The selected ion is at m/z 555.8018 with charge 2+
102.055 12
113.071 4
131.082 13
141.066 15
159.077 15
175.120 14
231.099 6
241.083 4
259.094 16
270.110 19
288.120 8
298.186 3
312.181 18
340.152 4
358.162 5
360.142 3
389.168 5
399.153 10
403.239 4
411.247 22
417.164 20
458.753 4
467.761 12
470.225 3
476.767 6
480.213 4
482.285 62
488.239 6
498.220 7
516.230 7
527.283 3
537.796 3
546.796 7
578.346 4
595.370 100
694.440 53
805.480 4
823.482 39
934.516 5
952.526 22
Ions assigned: {"y1+ +R": 175.120, "y2+ +H": 312.181, "y3+ +V": 411.247, "y4+ +A": 482.285, "y5+ +L": 595.370, "y5++": 298.186, "y6+ +V": 694.440, "y7+ +E": 823.482, "y8+ +E": 952.526, "y8++": 476.767, "b2+ +GT": 159.077, "b3+ +E": 288.120, "b4+ +E": 417.164, "b5+ +V": 516.230, "y5-NH3+": 578.346, "y7-H2O++": 403.239, "y8-H2O+": 934.516, "y8-H2O++": 467.761, "b2-H2O+": 141.066, "b3-H2O+": 270.110, "b4-H2O+": 399.153, "b5-H2O+": 498.220, "a2+": 131.082, "a4+": 389.168, "a5+": 488.239, "p-H2O++": 546.796, "internal-TE": 231.099, "internal-EE-H2O": 241.083, "internal-EE": 259.094, "internal-EEV-H2O": 340.152, "internal-EEV": 358.162, "internal-TEE": 360.142, "imm E": 102.055}
Putative IDs:
- GTEEVLAVHR, probability 0.99
PTMs: none
Molecular formula: C47H79N15O16
Backbone bonds with an ion: 8 of 9
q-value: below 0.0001
Protein: Phosphoenolpyruvate synthase (DVU_1833, Q72B07)
Residues: 702-711
Species: Nitratidesulfovibrio vulgaris

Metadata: Organisms in this study: Nitratidesulfovibrio vulgaris str. Hildenborough and Methanococcus maripaludis S2. Sample conditions: material: whole cells; medium: CCMA medium, anaerobic, 37 °C; time: stationary phase. For digestion, trypsin was used. Data were collected with HCD fragmentation on Orbitrap Exploris 480.